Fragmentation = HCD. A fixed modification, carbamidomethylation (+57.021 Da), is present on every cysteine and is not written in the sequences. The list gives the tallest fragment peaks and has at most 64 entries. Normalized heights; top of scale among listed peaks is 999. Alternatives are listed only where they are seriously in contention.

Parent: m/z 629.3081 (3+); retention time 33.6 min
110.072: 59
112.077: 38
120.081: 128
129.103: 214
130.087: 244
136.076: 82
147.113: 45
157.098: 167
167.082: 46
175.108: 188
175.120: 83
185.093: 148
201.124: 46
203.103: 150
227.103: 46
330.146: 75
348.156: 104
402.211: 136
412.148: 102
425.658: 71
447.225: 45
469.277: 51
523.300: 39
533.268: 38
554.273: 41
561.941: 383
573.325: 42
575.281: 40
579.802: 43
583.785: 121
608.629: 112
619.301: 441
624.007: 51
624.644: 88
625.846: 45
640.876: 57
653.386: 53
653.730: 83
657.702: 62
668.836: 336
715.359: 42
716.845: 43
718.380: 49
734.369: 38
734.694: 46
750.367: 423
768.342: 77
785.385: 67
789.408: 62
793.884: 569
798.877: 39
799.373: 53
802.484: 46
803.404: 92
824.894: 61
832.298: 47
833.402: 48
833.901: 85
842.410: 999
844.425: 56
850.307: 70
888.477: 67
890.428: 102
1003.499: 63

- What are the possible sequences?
  #1 TTPSYVAFTDTERLIGD (0.85)

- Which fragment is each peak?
  120.081  imm(F)
136.076  imm(Y)
175.108  a2+
185.093  b2-H2O+
203.103  b2+
402.211  y7++
561.941  y15+++
573.325  y5+
583.785  y10++
619.301  y11++
668.836  y12++
750.367  y13++
793.884  y14++
833.402  y15-H2O++
833.901  y15-NH3++
842.410  y15++